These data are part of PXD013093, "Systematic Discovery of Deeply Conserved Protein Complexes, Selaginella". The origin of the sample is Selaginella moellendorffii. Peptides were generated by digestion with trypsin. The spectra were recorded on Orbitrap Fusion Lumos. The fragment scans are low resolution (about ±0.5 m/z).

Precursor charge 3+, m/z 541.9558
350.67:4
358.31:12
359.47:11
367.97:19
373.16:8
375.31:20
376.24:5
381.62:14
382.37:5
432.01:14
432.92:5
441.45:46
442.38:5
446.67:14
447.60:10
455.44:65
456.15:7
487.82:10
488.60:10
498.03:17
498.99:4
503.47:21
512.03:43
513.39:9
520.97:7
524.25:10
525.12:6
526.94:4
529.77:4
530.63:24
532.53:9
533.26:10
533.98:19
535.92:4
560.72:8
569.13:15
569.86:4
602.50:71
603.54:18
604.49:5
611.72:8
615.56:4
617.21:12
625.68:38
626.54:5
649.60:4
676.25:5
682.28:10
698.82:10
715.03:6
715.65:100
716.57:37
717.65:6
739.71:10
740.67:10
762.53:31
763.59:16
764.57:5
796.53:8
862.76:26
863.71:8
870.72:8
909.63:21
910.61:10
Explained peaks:
y(3): 375.31
y(4): 488.60
y(5): 602.50
y(6): 715.65
y(7): 862.76
y(7) 2+: 432.01
y(8) 2+: 513.39
b(6): 762.53
b(7): 909.63
b(7) 2+: 455.44
b(8) 2+: 512.03
b(9) 2+: 569.13
b(10) 2+: 625.68
b(11) 2+: 682.28
b(12) 2+: 739.71
y(6) 2+ or y(3)-NH3: 358.31
y(3) iso1: 376.24
y(5) iso1: 603.54
y(6) iso1: 716.57
b(6) iso1: 763.59
y(7) iso1: 863.71
b(7) iso1: 910.61
Proposed peptide: IAHYNYFLNIIDK
Est. probability: 99%
Mods: none
Share of listed intensity explained: 59%
Bonds covered: 8 of 12
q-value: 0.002
Measured neutral mass: 1622.846 Da